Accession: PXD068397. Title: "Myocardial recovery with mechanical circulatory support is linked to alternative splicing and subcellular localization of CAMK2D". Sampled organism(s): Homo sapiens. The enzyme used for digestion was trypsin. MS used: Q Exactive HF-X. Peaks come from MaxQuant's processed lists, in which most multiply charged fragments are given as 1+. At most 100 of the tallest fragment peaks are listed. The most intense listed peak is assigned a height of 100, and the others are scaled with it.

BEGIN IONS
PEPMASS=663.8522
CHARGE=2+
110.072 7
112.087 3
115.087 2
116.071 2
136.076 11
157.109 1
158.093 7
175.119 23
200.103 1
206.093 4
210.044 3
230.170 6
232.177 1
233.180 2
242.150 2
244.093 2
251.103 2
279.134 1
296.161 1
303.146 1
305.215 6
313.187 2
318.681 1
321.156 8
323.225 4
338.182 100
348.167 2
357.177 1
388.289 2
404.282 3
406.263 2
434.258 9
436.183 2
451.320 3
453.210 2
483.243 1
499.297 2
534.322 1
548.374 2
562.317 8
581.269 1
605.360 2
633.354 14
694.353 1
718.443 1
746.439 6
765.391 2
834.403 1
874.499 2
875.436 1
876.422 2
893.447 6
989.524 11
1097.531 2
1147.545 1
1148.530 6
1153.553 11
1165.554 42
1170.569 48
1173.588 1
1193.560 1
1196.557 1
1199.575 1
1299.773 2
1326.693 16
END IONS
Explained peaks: imm(R-NH3) = 112.087, imm(Y) = 136.076, y1-H2O = 157.109, y1-NH3 = 158.093, y1 = 175.119, internal QA = 200.103, internal LQ = 242.150, internal QD = 244.093, intact tag = 305.215, internal QAL = 313.187, y2-NH3 = 321.156, y2 = 338.182, internal LQD = 357.177, a1 = 406.263, b1 = 434.258, y3-NH3 = 436.183, y3 = 453.210, a2 = 534.322, b2 = 562.317, y4 = 581.269, a3 = 605.360, b3 = 633.354, y5 = 694.353, a4 = 718.443, b4 = 746.439, y6 = 765.391, b5 = 874.499, y7-H2O = 875.436, y7-NH3 = 876.422, y7 = 893.447, b6 = 989.524, p = 1326.693
Best match: [TMTpro]-EQALQDYR
Match probability: 0.99
Mods: a TMTpro tag on the N-terminus
Molecular formula: C51[13C]7H92N14[15N]2O19
Cleavages seen: 7 of 7
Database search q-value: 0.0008
From protein: Bridging integrator 3 (BIN3, Q9NQY0)
Protein positions: 129-136
Observed mass: 1325.690 Da
Residues whose order the peaks leave open: none